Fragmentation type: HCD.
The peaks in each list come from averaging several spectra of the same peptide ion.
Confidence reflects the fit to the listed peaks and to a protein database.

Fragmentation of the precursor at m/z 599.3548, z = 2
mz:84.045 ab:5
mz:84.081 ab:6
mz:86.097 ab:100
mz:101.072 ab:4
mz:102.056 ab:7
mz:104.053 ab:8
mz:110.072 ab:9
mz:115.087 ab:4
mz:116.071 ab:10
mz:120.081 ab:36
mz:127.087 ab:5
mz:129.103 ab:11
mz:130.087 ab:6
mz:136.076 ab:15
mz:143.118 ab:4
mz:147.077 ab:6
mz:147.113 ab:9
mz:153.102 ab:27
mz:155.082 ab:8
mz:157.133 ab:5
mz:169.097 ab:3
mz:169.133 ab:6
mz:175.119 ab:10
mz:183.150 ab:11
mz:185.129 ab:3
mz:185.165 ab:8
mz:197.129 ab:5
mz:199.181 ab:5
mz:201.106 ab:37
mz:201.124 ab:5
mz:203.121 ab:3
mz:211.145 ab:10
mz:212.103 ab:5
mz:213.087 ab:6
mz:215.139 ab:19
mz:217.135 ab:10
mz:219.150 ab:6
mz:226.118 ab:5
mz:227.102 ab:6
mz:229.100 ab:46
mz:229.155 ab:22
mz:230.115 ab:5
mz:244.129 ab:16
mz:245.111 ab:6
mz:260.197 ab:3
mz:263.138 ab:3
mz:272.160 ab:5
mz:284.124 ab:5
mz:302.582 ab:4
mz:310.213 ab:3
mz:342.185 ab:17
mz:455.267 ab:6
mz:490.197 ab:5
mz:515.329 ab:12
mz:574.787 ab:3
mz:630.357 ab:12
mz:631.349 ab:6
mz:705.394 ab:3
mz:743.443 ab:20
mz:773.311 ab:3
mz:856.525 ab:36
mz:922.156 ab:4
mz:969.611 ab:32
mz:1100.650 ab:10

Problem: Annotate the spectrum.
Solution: 86.10 -> Imm-L/I, 104.05 -> Imm-M, 175.12 -> y1+, 201.11 -> a2+, 229.10 -> b2+, 342.19 -> b3+, 455.27 -> b4+, 515.33 -> y4+, 630.36 -> y5+, 743.44 -> y6+, 856.53 -> y7+, 969.61 -> y8+, 1100.65 -> y9+

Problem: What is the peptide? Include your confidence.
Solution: PMILLDNILR
Posterior probability: 99%

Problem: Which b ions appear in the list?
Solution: b2, b3 and b4.

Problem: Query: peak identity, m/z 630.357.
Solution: m/z 630.357 corresponds to y5+, i.e. the last 5 residues (DNILR), charge 1+.